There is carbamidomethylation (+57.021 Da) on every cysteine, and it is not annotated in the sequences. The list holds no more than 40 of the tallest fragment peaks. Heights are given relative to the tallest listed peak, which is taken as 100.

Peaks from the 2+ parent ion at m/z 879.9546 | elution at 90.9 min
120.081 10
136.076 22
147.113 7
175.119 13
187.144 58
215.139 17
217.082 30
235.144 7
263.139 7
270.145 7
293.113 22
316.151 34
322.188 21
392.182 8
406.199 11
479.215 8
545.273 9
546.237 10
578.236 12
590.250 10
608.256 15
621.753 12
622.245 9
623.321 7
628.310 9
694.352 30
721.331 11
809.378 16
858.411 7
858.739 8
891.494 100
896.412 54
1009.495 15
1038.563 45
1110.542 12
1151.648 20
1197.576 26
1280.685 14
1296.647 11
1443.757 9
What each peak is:
- y1, 147.113
- y8, 891.494
- y9, 1038.563
- y10, 1151.648
- y11, 1280.685
- y12, 1443.757
- b2, 217.082
- b3, 316.151
- b4, 479.215
- b5, 608.256
- b5-H2O, 590.250
- int. VY-CO, 235.144
- int. VY, 263.139
- int. PAT, 270.145
- int. YE, 293.113
- int. VYE, 392.182
- int. YEL, 406.199
- int. PATFQ, 545.273
- F immonium, 120.081
- Y immonium, 136.076
Match: TDVYELFPATFQTVK
Reliability: secure, 99%
Modified residues: none
Calculated mass: 1757.8876 Da
Backbone bonds with an ion: 7 of 14
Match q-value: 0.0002
From protein: Hephaestin (cp, A0A8C4EHH6)
Position in protein: 1024-1038
Precursor neutral mass: 1757.895 Da
Order not fixed by the main ion series: T1-D2, P8-V14

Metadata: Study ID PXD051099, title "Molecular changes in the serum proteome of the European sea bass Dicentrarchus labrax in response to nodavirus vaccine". Species sampled: Dicentrarchus labrax. Sample conditions: material: blood serum. The proteins were cleaved with trypsin. Instrument used: Orbitrap Exploris 480.